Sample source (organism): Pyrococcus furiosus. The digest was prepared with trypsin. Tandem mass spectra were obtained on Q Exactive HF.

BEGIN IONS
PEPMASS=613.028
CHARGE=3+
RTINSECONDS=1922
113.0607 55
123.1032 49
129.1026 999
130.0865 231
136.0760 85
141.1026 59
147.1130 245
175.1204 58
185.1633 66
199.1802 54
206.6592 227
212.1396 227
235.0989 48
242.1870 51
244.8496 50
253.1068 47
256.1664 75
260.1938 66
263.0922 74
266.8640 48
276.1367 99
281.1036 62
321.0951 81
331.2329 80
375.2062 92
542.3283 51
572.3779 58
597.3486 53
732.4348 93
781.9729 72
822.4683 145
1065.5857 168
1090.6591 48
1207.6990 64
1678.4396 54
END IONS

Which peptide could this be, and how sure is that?
M(ox)KVVGIKGSVSYLQALK
Est. probability: 99%

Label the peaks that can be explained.
129.1026 -> y1-18 | 147.1130 -> y1 | 130.0865 -> y1-17 | 212.1396 -> b2-64 | 1065.5857 -> y10 | 822.4683 -> y7 | 276.1367 -> b2 | 375.2062 -> b3 | 136.0760 -> Imm-Y | 331.2329 -> y3 | 256.1664 -> internal VVG | 260.1938 -> y2 | 572.3779 -> y5 | 597.3486 -> y11^2 | 242.1870 -> y2-18

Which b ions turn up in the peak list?
b2 and b3.